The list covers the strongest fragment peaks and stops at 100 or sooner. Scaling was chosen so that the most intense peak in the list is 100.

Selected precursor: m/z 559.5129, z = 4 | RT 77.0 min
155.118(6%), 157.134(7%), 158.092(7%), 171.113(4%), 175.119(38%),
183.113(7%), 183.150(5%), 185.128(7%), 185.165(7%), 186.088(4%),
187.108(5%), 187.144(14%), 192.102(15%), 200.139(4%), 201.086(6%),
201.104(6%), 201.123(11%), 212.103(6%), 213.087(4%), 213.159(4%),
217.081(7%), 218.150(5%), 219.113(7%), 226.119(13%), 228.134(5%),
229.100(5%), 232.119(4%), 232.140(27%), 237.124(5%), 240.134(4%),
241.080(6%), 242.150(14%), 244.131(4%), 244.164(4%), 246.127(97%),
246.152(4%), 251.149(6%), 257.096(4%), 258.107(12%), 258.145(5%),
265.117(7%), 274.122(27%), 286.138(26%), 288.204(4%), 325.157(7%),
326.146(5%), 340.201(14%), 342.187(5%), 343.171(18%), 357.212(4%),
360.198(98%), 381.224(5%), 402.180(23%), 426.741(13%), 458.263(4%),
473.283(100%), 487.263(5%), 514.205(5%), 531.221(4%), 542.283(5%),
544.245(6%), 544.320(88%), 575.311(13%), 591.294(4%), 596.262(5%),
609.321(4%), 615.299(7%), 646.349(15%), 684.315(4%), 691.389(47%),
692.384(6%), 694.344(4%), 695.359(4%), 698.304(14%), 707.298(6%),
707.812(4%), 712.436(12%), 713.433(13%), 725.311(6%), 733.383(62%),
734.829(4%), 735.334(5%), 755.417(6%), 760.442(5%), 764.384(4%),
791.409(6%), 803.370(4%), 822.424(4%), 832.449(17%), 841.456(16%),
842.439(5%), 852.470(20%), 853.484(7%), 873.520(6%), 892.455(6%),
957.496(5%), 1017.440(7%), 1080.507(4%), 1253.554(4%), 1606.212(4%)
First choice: C[Carbamidomethyl]LQEAENKHSESMFALQGR
Posterior probability: 99%
Could also be: none
Molecular formula: C92H147N29O32S2
Theoretical neutral mass: 2234.0208 Da
Error: +0.7 ppm
Bond coverage: 10 of 18
Organism: Mus musculus
Peaks accounted for:
| m/z | ion |
|---|---|
| 157.134 | AL-CO internal |
| 158.092 | y1-NH3 |
| 175.119 | y1 |
| 185.128 | AL internal |
| 186.088 | QG internal |
| 201.086 | EA internal |
| 217.081 | SE internal |
| 219.113 | FA internal |
| 232.140 | y2 |
| 242.150 | LQ internal |
| 246.127 | a2 |
| 258.107 | QE internal |
| 274.122 | b2 |
| 342.187 | y3-H2O |
| 343.171 | y3-NH3 |
| 360.198 | y3 |
| 402.180 | b3 |
| 473.283 | y4 |
| 531.221 | b4 |
| 544.320 | y5 |
| 691.389 | y6 |
| 698.304 | b12-H2O++ |
| 707.298 | b12++ |
| 822.424 | y7 |
Likely interfering peptide: GDLVSAEIASR, 2+, precursor 559.30. Ions: b3 286.138, y5 575.311, y6 646.349, y7 733.383, y8 832.449

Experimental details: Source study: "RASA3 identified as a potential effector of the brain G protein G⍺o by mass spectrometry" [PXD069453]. Sample species: Mus musculus. The sample: material: whole brain lysate immunoprecipitate; treatment: anti-Gαo IP, GTPγS; dose: 100 µM nucleotide; extract: gel plug in-gel tryptic digest. Peptides were generated by digestion with trypsin. Run on Q Exactive Plus.